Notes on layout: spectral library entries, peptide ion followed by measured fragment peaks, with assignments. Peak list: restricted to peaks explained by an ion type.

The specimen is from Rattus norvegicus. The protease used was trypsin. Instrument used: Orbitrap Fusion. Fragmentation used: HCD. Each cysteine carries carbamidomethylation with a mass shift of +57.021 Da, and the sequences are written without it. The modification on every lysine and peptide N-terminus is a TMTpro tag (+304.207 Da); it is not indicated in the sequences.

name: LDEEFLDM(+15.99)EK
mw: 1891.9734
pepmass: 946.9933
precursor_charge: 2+
x: [305.2146, 390.3037, 418.2987, 451.3199, 533.3255, 580.3630, 634.3729, 662.3680, 663.3995, 727.3987, 763.4153, 778.4261, 791.4103, 891.5109, 910.4841, 914.9948, 938.4785, 1038.5784, 1051.5625, 1166.5896, 1249.6279, 1296.6608, 1378.6648]
ab: [84, 38, 65, 96, 100, 28, 17, 47, 92, 17, 19, 43, 74, 22, 25, 74, 71, 24, 45, 72, 17, 14, 16]
ion: ["whole tag", "a1+", "b1+", "y1+", "b2+", "y2+", "a3+", "b3+", "y3-CH4SO+", "y3+", "a4+", "y4-CH4SO+", "b4+", "y5-CH4SO+", "a5+", "precursor-CH4SO++", "b5+", "y6-CH4SO+", "b6+", "b7+", "b8-CH4SO+", "y8-CH4SO+", "b9-CH4SO+"]
Estimated confidence: 0.99

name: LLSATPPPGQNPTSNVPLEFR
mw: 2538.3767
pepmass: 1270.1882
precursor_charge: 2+
x: [175.1191, 283.1404, 305.2147, 322.1877, 380.1940, 390.3039, 418.2989, 494.2354, 531.3827, 591.2875, 600.4035, 618.4142, 661.3666, 661.4562, 671.4407, 689.4515, 762.5046, 772.4889, 790.5000, 1159.6085, 1160.6123, 1273.6508, 1749.8894, 1750.8914]
ab: [19, 8, 46, 33, 10, 37, 100, 16, 62, 12, 13, 46, 29, 14, 19, 38, 13, 24, 52, 18, 23, 11, 16, 25]
ion: ["y1+", "internal-PGQ", "whole tag", "y2+", "internal-PPGQ", "a1+", "b1+", "internal-PPGQN", "b2+", "internal-PPPGQN", "b3-H2O+", "b3+", "y5+", "a4+", "b4-H2O+", "b4+", "a5+", "b5-H2O+", "b5+", "y10+", "y10+ M+1", "y11+", "y16+", "y16+ M+1"]
Estimated confidence: 0.90

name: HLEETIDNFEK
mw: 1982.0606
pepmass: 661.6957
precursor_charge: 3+
x: [120.0812, 187.1444, 215.1395, 221.6407, 230.0775, 243.1343, 278.1827, 305.2148, 342.7041, 407.2256, 414.2790, 442.2741, 448.7442, 451.3207, 457.7493, 527.3635, 555.3586, 562.3530, 571.8055, 580.3639, 684.4009, 727.4320, 813.4436, 841.4751, 896.4811, 914.4931, 956.5046]
ab: [20, 10, 7, 22, 6, 6, 21, 19, 50, 40, 19, 100, 44, 48, 18, 6, 30, 10, 5, 31, 19, 10, 13, 6, 8, 5, 6]
ion: ["immonium F", "internal-TI-CO", "internal-TI", "b1++", "internal-DN", "internal-LE", "b2++", "whole tag", "b3++", "b4++", "a1+", "b1+", "b5-H2O++", "y1+", "b5++", "a2+", "b2+", "y2-H2O+", "b7++", "y2+", "b3+", "y3+", "b4+", "y4+", "b5-H2O+", "b5+", "y5+"]
Estimated confidence: 0.99

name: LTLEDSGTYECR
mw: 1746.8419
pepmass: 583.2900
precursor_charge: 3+
x: [136.0760, 158.0928, 175.1193, 187.1445, 215.1395, 237.1237, 265.1189, 305.2150, 318.1234, 335.1501, 384.1614, 390.3043, 418.2993, 446.1830, 464.1933, 491.3519, 501.3367, 519.3474, 604.4367, 614.4215, 627.2571, 632.4318, 728.3049, 761.4734, 767.3156, 785.3261, 854.3477, 872.3575, 876.5001, 969.3757, 987.3865]
ab: [33, 13, 27, 6, 7, 10, 5, 19, 19, 48, 5, 19, 65, 5, 26, 8, 48, 100, 12, 10, 34, 41, 13, 11, 9, 23, 10, 19, 10, 7, 10]
ion: ["immonium Y", "y1-NH3+", "y1+", "internal-TL-CO", "internal-TL", "internal-TY-CO", "internal-TY", "whole tag", "y2-NH3+", "y2+", "y6-H2O++", "a1+", "b1+", "y3-H2O+", "y3+", "a2+", "b2-H2O+", "b2+", "a3+", "b3-H2O+", "y4+", "b3+", "y5+", "b4+", "y6-H2O+", "y6+", "y7-H2O+", "y7+", "b5+", "y8-H2O+", "y8+"]
Estimated confidence: 0.99

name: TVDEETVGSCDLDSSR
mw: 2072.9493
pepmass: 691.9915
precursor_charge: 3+
x: [158.0927, 173.1289, 175.1195, 201.1235, 241.0820, 245.0773, 245.1246, 259.0928, 262.1509, 276.0652, 305.2150, 349.1835, 363.0971, 406.2624, 464.2109, 505.3311, 577.2950, 620.3585, 721.4061, 749.4006, 852.3522, 878.4429, 939.3839, 961.4830, 979.4890, 996.4069, 1095.4742]
ab: [11, 24, 31, 6, 13, 18, 10, 5, 5, 15, 25, 88, 6, 46, 33, 44, 49, 97, 20, 84, 13, 60, 18, 44, 14, 100, 11]
ion: ["y1-NH3+", "internal-TV-CO", "y1+", "internal-TV", "internal-EE-H2O", "internal-DE", "y2-NH3+", "internal-EE", "y2+", "internal-CD", "whole tag", "y3+", "internal-SCD", "b1+", "y4+", "b2+", "y5+", "b3+", "a4+", "b4+", "y7+", "b5+", "y8+", "b6-H2O+", "b6+", "y9+", "y10+"]
Estimated confidence: 0.99